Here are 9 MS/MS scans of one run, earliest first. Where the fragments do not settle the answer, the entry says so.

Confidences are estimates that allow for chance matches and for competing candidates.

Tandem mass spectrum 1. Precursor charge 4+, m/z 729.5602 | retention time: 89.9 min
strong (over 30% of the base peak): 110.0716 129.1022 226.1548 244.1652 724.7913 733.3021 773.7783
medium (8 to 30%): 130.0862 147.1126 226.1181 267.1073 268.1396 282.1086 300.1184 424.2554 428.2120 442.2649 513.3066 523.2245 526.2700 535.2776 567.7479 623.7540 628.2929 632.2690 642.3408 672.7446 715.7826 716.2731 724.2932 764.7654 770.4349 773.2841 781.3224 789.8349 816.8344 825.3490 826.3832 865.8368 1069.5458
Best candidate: QRGS(+79.97)ETGSETHES(+79.97)DLAPSDKEAPTPK picked at isotope +1 (outside chance); QRGSETGS(+79.97)ETHES(+79.97)DLAPSDKEAPTPK picked at isotope +1 (outside chance); QRGS(+79.97)ETGS(+79.97)ETHESDLAPSDKEAPTPK picked at isotope +1 (outside chance); QRGSETGSET(+79.97)HES(+79.97)DLAPSDKEAPTPK picked at isotope +1 (outside chance)
Localization is not certain.
Marked peaks for the leading candidate: 147.1126 -> y1 +K, 244.1652 -> y2 +P, 442.2649 -> y4 +PT, 513.3066 -> y5 +A, 642.3408 -> y6 +E, 770.4349 -> y7 +K, 1069.5458 -> y10 +PSD, 535.2776 -> y10++, 773.7783 -> b13++, 129.1022 -> y1-H2O, 130.0862 -> y1-NH3, 226.1548 -> y2-H2O, 424.2554 -> y4-H2O, 526.2700 -> y10-H2O++, 268.1396 -> b2-NH3, 764.7654 -> b13-H2O++, 267.1073 -> internal-HE, 282.1086 -> internal-PSD-H2O, 300.1184 -> internal-PSD, 428.2120 -> internal-PSDK, 628.2929 -> internal-PSDKEA, 110.0716 -> imm H

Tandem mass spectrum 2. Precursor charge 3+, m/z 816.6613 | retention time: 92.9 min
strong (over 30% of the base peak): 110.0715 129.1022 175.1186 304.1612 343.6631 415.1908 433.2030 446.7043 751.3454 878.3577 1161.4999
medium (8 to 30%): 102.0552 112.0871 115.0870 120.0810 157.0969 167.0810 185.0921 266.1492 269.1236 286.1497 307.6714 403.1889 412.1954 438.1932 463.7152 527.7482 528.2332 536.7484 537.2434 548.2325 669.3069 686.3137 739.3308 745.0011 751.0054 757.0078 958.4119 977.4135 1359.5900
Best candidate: ERERDHS(+79.97)PTPSVFNS(+79.97)DEER picked at isotope +1 (probable)
Marked peaks: 175.1186 -> y1 +R, 304.1612 -> y2 +E, 433.2030 -> y3 +E, 548.2325 -> y4 +D, 286.1497 -> b2 +ER, 415.1908 -> b3 +E, 686.3137 -> b5 +RD, 343.6631 -> b5++, 412.1954 -> b6++ +H, 878.3577 -> y7-H3PO4, 269.1236 -> b2-NH3, 403.1889 -> b6-H2O++, 446.7043 -> b7-H3PO4++, 102.0552 -> a1, 157.0969 -> internal-PS-CO, 167.0810 -> internal-PS-H2O, 185.0921 -> internal-PS, 110.0715 -> imm H, 112.0871 -> imm R-NH3, 120.0810 -> imm F

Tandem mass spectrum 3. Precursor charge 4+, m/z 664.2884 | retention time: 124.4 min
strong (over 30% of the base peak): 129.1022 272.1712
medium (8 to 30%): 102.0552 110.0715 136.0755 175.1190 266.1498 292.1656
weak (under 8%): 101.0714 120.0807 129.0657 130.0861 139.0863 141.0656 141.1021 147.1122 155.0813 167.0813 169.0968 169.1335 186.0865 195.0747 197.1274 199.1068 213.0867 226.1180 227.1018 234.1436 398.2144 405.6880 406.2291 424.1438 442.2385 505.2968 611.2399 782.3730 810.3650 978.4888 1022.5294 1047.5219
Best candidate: AKTDHGAEIVYKS(+79.97)PVVS(+79.97)GDTS(+79.97)PR (outside chance); AKTDHGAEIVY(+79.97)KS(+79.97)PVVSGDTS(+79.97)PR (outside chance)
Localization is not certain.
Marked peaks for the leading candidate: 175.1190 -> y1 +R, 272.1712 -> y2 +P, 810.3650 -> b8, 405.6880 -> b8++, 1022.5294 -> b10 +IV, 442.2385 -> y4-H3PO4, 782.3730 -> a8, 102.0552 -> imm E, 110.0715 -> imm H, 136.0755 -> imm Y

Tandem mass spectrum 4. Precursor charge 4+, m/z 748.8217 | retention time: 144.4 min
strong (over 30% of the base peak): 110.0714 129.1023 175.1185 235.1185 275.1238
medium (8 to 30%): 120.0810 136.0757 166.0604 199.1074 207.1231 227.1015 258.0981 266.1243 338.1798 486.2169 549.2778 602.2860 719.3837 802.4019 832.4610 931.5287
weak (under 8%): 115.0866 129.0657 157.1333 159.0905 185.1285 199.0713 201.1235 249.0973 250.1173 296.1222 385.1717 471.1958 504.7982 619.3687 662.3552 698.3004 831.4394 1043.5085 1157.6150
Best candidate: HHQT(+79.97)PDPHQEENHS(+79.97)PEVIGTWSLR picked at isotope +1 (probable)
Marked peaks: 175.1185 -> y1 +R, 662.3552 -> y5, 719.3837 -> y6 +G, 832.4610 -> y7 +I, 931.5287 -> y8 +V, 1157.6150 -> y10 +PE, 275.1238 -> b2 +HH, 385.1717 -> b3-H2O, 486.2169 -> b4-H3PO4, 698.3004 -> b6-H3PO4, 199.1074 -> internal-PE-CO, 201.1235 -> internal-SL, 207.1231 -> internal-PH-CO, 227.1015 -> internal-PE, 235.1185 -> internal-PH, 266.1243 -> internal-HQ, 110.0714 -> imm H, 159.0905 -> imm W

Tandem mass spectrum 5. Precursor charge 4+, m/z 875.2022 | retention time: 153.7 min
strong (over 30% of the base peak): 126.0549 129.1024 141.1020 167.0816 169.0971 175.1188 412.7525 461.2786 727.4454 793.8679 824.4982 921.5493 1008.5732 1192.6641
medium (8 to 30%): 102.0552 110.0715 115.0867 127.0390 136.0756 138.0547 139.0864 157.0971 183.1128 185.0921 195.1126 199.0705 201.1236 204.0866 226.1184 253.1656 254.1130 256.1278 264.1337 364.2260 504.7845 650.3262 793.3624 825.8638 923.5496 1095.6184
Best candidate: LREGLKNQS(+79.97)PTEAEKPASSSLPSSPPPQLLTR picked at isotope +2 (probable)
Marked peaks: 175.1188 -> y1 +R, 727.4454 -> y6, 364.2260 -> y6++, 824.4982 -> y7 +P, 412.7525 -> y7++, 921.5493 -> y8 +P, 461.2786 -> y8++, 1008.5732 -> y9 +S, 1095.6184 -> y10 +S, 1192.6641 -> y11 +P, 253.1656 -> b2-NH3, 504.7845 -> b9-H3PO4++, 141.1020 -> internal-PA-CO, 157.0971 -> internal-PS-CO, 167.0816 -> internal-PS-H2O, 169.0971 -> internal-PA, 183.1128 -> internal-SL-H2O, 185.0921 -> internal-PS, 195.1126 -> internal-PP, 201.1236 -> internal-SL, 226.1184 -> internal-PQ, 256.1278 -> internal-PAS, 102.0552 -> imm E

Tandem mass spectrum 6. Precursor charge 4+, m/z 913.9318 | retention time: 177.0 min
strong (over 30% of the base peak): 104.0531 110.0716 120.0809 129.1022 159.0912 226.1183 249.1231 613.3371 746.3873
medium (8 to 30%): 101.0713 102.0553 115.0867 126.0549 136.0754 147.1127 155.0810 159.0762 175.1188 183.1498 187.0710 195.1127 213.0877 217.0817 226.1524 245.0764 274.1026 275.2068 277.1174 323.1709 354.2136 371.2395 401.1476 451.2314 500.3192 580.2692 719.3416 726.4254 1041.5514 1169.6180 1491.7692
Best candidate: ADMTASGS(+79.97)PDYGQPHKINPLPPQQEWINQPVR picked at isotope +1 (uncertain); ADMTASGSPDY(+79.97)GQPHKINPLPPQQEWINQPVR picked at isotope +1 (outside chance); ADMTAS(+79.97)GSPDYGQPHKINPLPPQQEWINQPVR picked at isotope +1 (outside chance); ADMT(+79.97)ASGSPDYGQPHKINPLPPQQEWINQPVR picked at isotope +1 (outside chance)
Localization is not certain.
Marked peaks for the leading candidate: 175.1188 -> y1 +R, 371.2395 -> y3 +PV, 613.3371 -> y5 +NQ, 726.4254 -> y6 +I, 1041.5514 -> y8 +EW, 1491.7692 -> y12, 746.3873 -> y12++, 187.0710 -> b2 +AD, 354.2136 -> y3-NH3, 401.1476 -> b4-H2O, 159.0762 -> a2, 195.1127 -> internal-PP, 213.0877 -> internal-PD, 226.1183 -> internal-QP, 323.1709 -> internal-PPQ, 451.2314 -> internal-PPQQ, 580.2692 -> internal-PPQQE, 101.0713 -> imm Q, 102.0553 -> imm E, 104.0531 -> imm M, 110.0716 -> imm H, 136.0754 -> imm Y, 159.0912 -> imm W

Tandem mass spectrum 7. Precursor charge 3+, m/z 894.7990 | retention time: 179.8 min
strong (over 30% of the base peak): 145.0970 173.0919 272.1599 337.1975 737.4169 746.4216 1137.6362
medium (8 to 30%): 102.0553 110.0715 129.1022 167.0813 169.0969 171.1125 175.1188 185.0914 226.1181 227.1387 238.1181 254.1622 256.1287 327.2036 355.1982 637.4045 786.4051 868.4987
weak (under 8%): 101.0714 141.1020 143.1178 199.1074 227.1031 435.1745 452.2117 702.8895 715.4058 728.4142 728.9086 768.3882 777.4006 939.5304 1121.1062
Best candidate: TAVAPSAVNLADPRT(+79.97)PTAPAVNLAGAR picked at isotope +1 (probable); TAVAPS(+79.97)AVNLADPRTPTAPAVNLAGAR picked at isotope +1 (outside chance)
Localization is not certain.
Marked peaks for the leading candidate: 175.1188 -> y1 +R, 868.4987 -> y9, 939.5304 -> y10 +A, 1137.6362 -> y12 +PT, 786.4051 -> y15++ +PRT(+79.97), 173.0919 -> b2 +TA, 272.1599 -> b3 +V, 737.4169 -> y15-H3PO4++, 777.4006 -> y15-H2O++, 1121.1062 -> y23-H3PO4++, 145.0970 -> a2, 141.1020 -> internal-AP-CO, 143.1178 -> internal-AV-CO, 167.0813 -> internal-PS-H2O, 169.0969 -> internal-AP, 171.1125 -> internal-AV, 185.0914 -> internal-PS, 199.1074 -> internal-PT, 238.1181 -> internal-APS-H2O, 254.1622 -> internal-PR, 256.1287 -> internal-APS, 327.2036 -> internal-VNL, 355.1982 -> internal-VAPS, 435.1745 -> internal-PRT(+79.97)

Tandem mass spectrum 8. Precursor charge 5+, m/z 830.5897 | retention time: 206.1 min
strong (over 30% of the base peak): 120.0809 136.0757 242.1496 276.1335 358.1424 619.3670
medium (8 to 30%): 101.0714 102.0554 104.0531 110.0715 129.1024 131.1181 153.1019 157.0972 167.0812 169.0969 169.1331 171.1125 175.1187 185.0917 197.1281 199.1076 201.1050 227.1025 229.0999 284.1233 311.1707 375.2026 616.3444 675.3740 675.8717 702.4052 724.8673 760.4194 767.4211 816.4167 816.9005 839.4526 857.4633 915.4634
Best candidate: LQFQVPEGLC(+57.02)ASSPTLTS(+79.97)PMEYPSPVNSLHT(+79.97)PPLHR picked at isotope +1 (outside chance); LQFQVPEGLC(+57.02)ASS(+79.97)PTLTSPMEYPSPVNSLHT(+79.97)PPLHR picked at isotope +1 (outside chance); LQFQVPEGLC(+57.02)AS(+79.97)SPTLTSPMEYPSPVNSLHT(+79.97)PPLHR picked at isotope +1 (outside chance)
Localization is not certain.
Marked peaks for the leading candidate: 175.1187 -> y1 +R, 619.3670 -> y5, 242.1496 -> b2 +LQ, 616.3444 -> b5 +FQV, 702.4052 -> y6-H3PO4, 675.3740 -> y12-H3PO4++, 767.4211 -> y14-H3PO4++, 157.0972 -> internal-SP-CO, 167.0812 -> internal-SP-H2O, 169.1331 -> internal-VP-CO, 171.1125 -> internal-GL, 185.0917 -> internal-SP, 197.1281 -> internal-VP, 199.1076 -> internal-PT, 201.1050 -> internal-PM-CO, 227.1025 -> internal-PE, 229.0999 -> internal-PM, 276.1335 -> internal-QF, 284.1233 -> internal-PEG, 311.1707 -> internal-PVN, 358.1424 -> internal-PME, 375.2026 -> internal-FQV, 101.0714 -> imm Q, 102.0554 -> imm E, 104.0531 -> imm M, 110.0715 -> imm H, 120.0809 -> imm F, 136.0757 -> imm Y, 675.8717 -> y12-H3PO4++ M+1

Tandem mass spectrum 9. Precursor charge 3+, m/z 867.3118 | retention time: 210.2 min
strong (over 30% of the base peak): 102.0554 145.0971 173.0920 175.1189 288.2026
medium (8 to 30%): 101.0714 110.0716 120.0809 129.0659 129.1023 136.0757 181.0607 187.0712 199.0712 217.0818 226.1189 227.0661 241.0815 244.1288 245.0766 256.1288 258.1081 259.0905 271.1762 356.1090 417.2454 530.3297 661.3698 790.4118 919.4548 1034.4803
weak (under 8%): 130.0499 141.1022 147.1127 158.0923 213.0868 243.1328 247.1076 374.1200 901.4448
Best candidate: TAAGEYDS(+79.97)VS(+79.97)ES(+79.97)EDEEMLEIR (uncertain); TAAGEY(+79.97)DS(+79.97)VSES(+79.97)EDEEMLEIR (outside chance); TAAGEY(+79.97)DSVS(+79.97)ES(+79.97)EDEEMLEIR (outside chance); TAAGEY(+79.97)DS(+79.97)VS(+79.97)ESEDEEMLEIR (outside chance)
Localization is not certain.
Marked peaks for the leading candidate: 175.1189 -> y1 +R, 288.2026 -> y2 +I, 417.2454 -> y3 +E, 530.3297 -> y4 +L, 661.3698 -> y5 +M, 790.4118 -> y6 +E, 919.4548 -> y7 +E, 1034.4803 -> y8 +D, 173.0920 -> b2 +TA, 244.1288 -> b3 +A, 158.0923 -> y1-NH3, 271.1762 -> y2-NH3, 901.4448 -> y7-H2O, 226.1189 -> b3-H2O, 145.0971 -> a2, 101.0714 -> internal-AG-CO, 129.0659 -> internal-AG, 187.0712 -> internal-GE, 217.0818 -> internal-ED-CO, 227.0661 -> internal-ED-H2O, 241.0815 -> internal-EE-H2O, 243.1328 -> internal-LE, 245.0766 -> internal-ED, 258.1081 -> internal-AGE, 259.0905 -> internal-EE, 356.1090 -> internal-EDE-H2O, 374.1200 -> internal-EDE, 102.0554 -> imm E, 136.0757 -> imm Y

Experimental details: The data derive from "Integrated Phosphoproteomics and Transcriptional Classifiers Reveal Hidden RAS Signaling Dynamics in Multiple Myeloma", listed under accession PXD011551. Organism(s): Homo sapiens. Recorded for this sample: health: multiple myeloma; strain: MM.1S; extract: phosphopeptide enrichment (Fe3+-IMAC). The sample was digested using trypsin. Instrument: Q Exactive Plus (fragmentation by HCD).